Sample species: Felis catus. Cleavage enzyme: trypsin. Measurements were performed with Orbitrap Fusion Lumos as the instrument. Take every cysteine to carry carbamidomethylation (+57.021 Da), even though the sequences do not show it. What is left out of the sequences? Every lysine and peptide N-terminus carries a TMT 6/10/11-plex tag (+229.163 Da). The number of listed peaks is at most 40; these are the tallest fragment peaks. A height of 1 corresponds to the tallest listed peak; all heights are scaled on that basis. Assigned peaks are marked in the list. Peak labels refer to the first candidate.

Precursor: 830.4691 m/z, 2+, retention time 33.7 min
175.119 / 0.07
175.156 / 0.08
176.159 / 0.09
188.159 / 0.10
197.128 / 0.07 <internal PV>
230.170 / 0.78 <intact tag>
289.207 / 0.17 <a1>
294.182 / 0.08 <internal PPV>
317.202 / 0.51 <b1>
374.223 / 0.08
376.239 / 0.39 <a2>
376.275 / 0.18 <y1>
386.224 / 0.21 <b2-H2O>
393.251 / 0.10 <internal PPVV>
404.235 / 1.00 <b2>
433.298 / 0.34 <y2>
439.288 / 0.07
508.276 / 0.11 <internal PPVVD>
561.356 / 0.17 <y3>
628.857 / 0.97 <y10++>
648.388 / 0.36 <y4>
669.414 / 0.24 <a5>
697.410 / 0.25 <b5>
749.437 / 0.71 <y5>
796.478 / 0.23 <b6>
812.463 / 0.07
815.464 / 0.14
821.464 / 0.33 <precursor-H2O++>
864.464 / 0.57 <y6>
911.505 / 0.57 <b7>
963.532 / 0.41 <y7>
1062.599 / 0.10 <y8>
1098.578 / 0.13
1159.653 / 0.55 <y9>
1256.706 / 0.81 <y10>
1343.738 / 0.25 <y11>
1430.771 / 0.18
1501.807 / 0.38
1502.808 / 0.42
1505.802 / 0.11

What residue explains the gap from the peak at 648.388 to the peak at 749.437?
The interval measures 101.049 and matches threonine (T), residue mass 101.048.

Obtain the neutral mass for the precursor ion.
1658.924 Da, where the mass equals 2 times (m/z − 1.00728).

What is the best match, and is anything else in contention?
SSPPVVDTSQGK
Match confidence: 0.99

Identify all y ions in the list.
y1, y2, y3, y4, y5, y6, y7, y8, y9, y10 and y11.